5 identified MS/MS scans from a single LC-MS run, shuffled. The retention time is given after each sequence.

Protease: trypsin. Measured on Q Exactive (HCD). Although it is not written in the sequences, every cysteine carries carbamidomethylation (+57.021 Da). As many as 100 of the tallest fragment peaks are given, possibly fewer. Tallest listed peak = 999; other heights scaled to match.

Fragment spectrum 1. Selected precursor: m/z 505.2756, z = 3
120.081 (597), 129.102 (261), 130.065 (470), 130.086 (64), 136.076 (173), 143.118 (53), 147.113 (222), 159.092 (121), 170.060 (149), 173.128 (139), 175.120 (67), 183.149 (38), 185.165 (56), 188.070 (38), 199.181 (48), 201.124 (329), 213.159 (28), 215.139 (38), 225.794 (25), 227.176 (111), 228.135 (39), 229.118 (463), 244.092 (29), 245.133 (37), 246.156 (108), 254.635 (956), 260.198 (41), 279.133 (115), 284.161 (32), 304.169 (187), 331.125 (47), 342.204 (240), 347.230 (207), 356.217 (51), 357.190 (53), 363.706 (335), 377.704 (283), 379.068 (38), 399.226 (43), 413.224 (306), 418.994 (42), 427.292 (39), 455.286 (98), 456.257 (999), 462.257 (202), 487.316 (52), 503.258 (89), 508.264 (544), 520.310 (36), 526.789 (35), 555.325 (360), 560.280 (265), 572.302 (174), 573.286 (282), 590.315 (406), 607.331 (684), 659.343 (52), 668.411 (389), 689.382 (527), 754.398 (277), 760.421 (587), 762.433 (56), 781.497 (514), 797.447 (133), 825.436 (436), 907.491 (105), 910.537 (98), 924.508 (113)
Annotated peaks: 120.081 imm(F), 129.102 y1-H2O, 130.086 y1-NH3, 147.113 y1, 173.128 internal SL-CO, 201.124 internal SL, 228.135 internal VQ, 244.092 internal QD, 254.635 b4^2+, 260.198 y2, 304.169 b5^2+, 331.125 internal QDS, 347.230 y3, 377.704 b6^2+, 413.224 b7^2+, 462.257 y4, 508.264 b4, 526.789 b9^2+, 572.302 y5-H2O, 573.286 y5-NH3, 590.315 y5, 607.331 b5, 689.382 y6, 754.398 b6, 760.421 y7, 797.447 a7, 825.436 b7, 907.491 y8, 924.508 b8
Match: HRVDVFAVQDSLK
Certainty: 99%
Not ruled out: -
tR = 51.6 min

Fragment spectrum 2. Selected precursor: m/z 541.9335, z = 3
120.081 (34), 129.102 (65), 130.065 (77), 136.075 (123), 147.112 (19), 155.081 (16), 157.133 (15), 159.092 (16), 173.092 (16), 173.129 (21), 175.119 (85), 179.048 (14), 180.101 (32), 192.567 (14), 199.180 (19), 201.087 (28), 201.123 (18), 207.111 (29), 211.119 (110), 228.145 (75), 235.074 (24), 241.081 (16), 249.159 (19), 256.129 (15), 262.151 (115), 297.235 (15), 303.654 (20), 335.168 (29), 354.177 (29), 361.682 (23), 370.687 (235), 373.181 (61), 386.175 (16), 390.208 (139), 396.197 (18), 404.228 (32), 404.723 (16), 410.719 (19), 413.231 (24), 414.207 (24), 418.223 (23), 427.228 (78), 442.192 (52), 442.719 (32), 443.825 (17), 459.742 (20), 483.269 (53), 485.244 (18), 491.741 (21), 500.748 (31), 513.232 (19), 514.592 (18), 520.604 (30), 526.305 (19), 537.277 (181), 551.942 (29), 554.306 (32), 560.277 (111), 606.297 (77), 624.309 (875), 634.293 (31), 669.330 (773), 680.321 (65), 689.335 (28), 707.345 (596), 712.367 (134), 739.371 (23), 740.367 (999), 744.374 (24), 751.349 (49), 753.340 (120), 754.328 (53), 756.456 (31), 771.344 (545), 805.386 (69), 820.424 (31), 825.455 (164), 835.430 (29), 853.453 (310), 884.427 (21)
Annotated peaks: 120.081 imm(F), 155.081 internal PG, 173.092 internal TA, 175.119 y1, 211.119 b2-NH3, 228.145 b2, 235.074 internal M[+15.9949]S, 256.129 internal PGT, 262.151 y2, 303.654 y5-H2O^2+, 335.168 b7^2+, 354.177 y6-CH4SO^2+, 361.682 b8-H2O^2+, 370.687 b8^2+, 373.181 y3-NH3, 386.175 y6^2+, 390.208 y3, 410.719 y7-CH4SO^2+, 418.223 b9-H2O^2+, 427.228 b9^2+, 442.192 internal PGTAD, 442.719 y7^2+, 483.269 b5, 491.741 b10-H2O^2+, 500.748 b10^2+, 513.232 internal PGTADA, 520.604 p-CH4SO^3+, 526.305 a6, 537.277 y4, 554.306 b6, 606.297 y5-H2O, 624.309 y5, 669.330 b7, 707.345 y6-CH4SO, 740.367 b8, 753.340 y6-H2O, 771.344 y6, 820.424 y7-CH4SO, 825.455 a9, 835.430 b9-H2O, 853.453 b9, 884.427 y7
Match: ARPGTADAIM[+15.9949]SFQSR
Certainty: 99%
Not ruled out: -
tR = 38.1 min

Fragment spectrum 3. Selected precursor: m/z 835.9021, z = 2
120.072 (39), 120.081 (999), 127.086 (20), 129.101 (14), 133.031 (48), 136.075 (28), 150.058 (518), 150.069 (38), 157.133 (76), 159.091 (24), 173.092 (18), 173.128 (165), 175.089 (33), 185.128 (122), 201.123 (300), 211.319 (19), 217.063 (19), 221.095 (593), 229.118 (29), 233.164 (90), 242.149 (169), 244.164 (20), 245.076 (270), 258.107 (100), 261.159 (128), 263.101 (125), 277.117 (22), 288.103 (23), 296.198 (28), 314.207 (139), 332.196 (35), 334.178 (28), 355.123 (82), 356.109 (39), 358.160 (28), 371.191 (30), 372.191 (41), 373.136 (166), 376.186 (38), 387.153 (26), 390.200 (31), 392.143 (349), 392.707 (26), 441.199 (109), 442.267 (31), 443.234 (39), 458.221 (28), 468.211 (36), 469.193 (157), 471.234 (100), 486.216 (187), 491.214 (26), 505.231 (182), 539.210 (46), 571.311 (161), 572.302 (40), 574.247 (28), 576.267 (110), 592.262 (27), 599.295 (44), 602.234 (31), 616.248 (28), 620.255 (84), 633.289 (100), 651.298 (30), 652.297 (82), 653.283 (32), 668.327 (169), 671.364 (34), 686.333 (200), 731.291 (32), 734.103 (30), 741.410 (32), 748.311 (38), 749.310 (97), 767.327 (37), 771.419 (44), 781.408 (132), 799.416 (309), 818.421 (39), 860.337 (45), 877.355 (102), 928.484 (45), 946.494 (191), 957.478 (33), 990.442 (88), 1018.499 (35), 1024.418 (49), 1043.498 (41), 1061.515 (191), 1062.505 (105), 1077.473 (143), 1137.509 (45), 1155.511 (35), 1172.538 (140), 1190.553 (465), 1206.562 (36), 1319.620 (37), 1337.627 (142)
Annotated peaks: 120.081 imm(F), 150.058 y1, 157.133 internal LA-CO, 173.128 a2, 185.128 internal LA, 201.123 b2, 221.095 y2, 229.118 internal DI, 233.164 internal IF-CO, 242.149 internal IQ, 245.076 internal ED, 258.107 internal QE, 261.159 internal IF, 263.101 internal FD, 277.117 internal EF, 296.198 b3-H2O, 314.207 b3, 332.196 internal FLA, 334.178 y3, 355.123 internal QED-H2O, 358.160 internal EDI, 371.191 internal IQE, 372.191 internal EFL-H2O, 373.136 internal QED, 376.186 internal DIF, 390.200 internal EFL, 392.143 internal FDE, 442.267 b4, 486.216 internal IQED, 491.214 internal DIFD, 505.231 internal EDIF, 539.210 internal FDEF, 571.311 b5, 668.327 b6-H2O, 686.333 b6, 771.419 a7, 781.408 b7-H2O, 799.416 b7, 928.484 b8-H2O, 946.494 b8, 1043.498 b9-H2O, 1061.515 b9, 1172.538 b10-H2O, 1190.553 b10, 1319.620 b11-H2O, 1337.627 b11
Match: SLIQEDIFDEFLAM
Certainty: 99%
Not ruled out: -
tR = 82.1 min

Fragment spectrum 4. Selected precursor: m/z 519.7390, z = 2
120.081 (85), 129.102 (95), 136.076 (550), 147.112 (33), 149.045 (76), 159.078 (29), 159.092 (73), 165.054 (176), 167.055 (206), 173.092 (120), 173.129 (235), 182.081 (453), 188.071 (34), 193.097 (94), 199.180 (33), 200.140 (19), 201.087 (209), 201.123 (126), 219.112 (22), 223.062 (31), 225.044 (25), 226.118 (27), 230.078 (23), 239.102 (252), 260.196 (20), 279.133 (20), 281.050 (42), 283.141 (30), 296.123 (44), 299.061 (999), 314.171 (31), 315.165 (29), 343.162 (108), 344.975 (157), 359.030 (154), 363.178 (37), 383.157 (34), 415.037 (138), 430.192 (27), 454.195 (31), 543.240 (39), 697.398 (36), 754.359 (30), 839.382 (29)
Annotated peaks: 136.076 imm(Y), 173.092 a2, 182.081 y1, 201.087 b2, 230.078 internal GGD, 239.102 y2, 296.123 y3, 314.171 b3, 315.165 internal LSGG, 343.162 internal LGGD, 383.157 y4, 543.240 b6, 839.382 b10-H2O
Match: AELGGDLSGGY
Certainty: 99%
Not ruled out: -
tR = 47.2 min

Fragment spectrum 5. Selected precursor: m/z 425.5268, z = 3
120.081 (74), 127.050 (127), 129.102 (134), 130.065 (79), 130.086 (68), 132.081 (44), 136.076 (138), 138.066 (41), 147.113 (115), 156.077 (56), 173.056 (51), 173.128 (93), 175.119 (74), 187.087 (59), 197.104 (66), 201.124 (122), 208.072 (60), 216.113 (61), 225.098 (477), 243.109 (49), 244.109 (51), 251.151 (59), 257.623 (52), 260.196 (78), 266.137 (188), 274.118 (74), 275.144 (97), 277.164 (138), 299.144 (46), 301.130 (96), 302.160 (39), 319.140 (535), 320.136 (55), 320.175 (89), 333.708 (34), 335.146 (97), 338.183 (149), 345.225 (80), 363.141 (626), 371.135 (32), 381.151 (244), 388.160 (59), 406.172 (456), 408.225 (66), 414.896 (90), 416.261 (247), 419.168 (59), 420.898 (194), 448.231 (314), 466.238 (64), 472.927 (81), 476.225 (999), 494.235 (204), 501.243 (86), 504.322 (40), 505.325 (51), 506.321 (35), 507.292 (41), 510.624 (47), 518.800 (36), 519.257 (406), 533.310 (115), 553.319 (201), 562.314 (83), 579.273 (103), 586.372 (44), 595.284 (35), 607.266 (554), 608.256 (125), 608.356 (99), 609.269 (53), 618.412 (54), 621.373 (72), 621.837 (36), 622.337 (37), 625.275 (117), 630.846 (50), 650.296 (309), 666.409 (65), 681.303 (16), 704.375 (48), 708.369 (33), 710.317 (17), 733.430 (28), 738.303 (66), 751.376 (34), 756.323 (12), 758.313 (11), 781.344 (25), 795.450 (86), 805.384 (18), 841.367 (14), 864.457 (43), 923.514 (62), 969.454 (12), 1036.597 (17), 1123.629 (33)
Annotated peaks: 136.076 imm(Y), 173.128 internal LS-CO, 197.104 internal SH-CO, 201.124 internal LS, 225.098 internal SH, 251.151 internal HL, 301.130 y2-H2O, 319.140 y2, 338.183 internal LSH, 363.141 b3-H2O, 381.151 b3, 388.160 y3-H2O, 406.172 y3, 466.238 a4, 476.225 b4-H2O, 494.235 b4, 501.243 y4-H2O, 519.257 y4, 607.266 b5-H2O, 608.256 b5-NH3, 625.275 b5, 650.296 y5, 738.303 b6-H2O, 756.323 b6, 781.344 y6
Match: ENHLMMLSHY
Certainty: 99%
Not ruled out: -
tR = 52.9 min